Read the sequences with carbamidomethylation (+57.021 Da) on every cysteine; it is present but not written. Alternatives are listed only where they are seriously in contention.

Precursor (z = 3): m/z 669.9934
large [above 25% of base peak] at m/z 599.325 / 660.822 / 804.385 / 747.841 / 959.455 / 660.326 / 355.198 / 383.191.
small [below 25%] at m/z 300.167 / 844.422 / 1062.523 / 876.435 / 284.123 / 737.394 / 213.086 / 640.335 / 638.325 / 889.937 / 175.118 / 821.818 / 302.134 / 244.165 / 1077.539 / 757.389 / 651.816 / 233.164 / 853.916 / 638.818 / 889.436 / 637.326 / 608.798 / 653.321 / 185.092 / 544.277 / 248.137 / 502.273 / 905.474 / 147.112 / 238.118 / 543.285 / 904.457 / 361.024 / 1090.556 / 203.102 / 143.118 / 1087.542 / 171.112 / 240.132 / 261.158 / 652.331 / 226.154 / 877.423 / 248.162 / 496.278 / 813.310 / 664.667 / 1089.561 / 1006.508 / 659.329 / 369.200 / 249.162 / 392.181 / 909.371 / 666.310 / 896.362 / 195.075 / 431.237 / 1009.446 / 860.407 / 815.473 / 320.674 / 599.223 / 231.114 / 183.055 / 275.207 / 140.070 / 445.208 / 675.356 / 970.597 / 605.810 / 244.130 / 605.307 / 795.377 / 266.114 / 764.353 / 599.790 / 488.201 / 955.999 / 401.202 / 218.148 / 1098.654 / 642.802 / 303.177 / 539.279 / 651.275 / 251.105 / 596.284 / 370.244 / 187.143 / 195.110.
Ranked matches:
1) ETAVLYDEKDSSAPAQQR (99%)
Mods: none | Formula: C84H134N24O33 | Error: +1.9 ppm | Backbone bonds with an ion: 15 of 17 | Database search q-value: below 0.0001 | Protein: Aminopeptidase N (A0A7M7QIJ2) | Residues: 304-321 | Measured neutral mass: 2006.958 Da | Stretches of unproven order: E1-T2, S12-A13
Labelled peaks:
175.12 → y1 +R
303.18 → y2 +Q
431.24 → y3 +Q
502.27 → y4 +A
599.33 → y5 +P
300.17 → y5^2+
757.39 → y7 +SA
844.42 → y8 +S
959.46 → y9 +D
1087.54 → y10 +K
544.28 → y10^2+
608.80 → y11^2+ +E
666.31 → y12^2+ +D
747.84 → y13^2+ +Y
804.39 → y14^2+ +L
853.92 → y15^2+ +V
889.44 → y16^2+ +A
302.13 → b3 +ETA
401.20 → b4 +V
599.79 → y11-18^2+
795.38 → y14-18^2+
213.09 → b2-18
284.12 → b3-18
383.19 → b4-18
496.28 → b5-18
203.10 → a2
143.12 → internal AV-28
171.11 → internal AV
240.13 → internal APA
244.13 → internal KD
392.18 → internal LYD
488.20 → internal DEKD
889.94 → y16^2+ M+1

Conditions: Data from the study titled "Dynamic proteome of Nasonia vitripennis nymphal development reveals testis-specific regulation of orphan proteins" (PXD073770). Sample from Nasonia vitripennis. Digested with trypsin. Tandem mass spectra were obtained on Q Exactive HF.